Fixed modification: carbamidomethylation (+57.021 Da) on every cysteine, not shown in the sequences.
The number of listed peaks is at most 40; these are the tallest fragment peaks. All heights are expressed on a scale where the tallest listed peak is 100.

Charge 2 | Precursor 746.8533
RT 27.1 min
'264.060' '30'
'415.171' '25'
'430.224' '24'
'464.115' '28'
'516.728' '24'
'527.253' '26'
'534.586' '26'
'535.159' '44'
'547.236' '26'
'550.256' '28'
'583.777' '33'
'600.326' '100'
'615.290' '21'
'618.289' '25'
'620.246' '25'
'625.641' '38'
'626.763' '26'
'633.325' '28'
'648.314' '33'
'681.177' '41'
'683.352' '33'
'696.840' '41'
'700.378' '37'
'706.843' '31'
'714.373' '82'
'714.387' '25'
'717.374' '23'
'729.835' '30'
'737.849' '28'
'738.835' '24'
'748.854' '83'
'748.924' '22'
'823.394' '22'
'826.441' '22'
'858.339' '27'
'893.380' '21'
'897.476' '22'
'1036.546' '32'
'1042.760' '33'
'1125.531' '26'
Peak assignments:
600.326: y5
714.373: y6
893.380: b8
535.159: b5-H2O
737.849: precursor-H2O^2
Top candidate: M(ox)SCSALLNPNLEK, 0.30

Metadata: Recorded for this sample: organism: Macaca fascicularis; material: sperm. For digestion, trypsin was used. Which instrument? timsTOF Pro.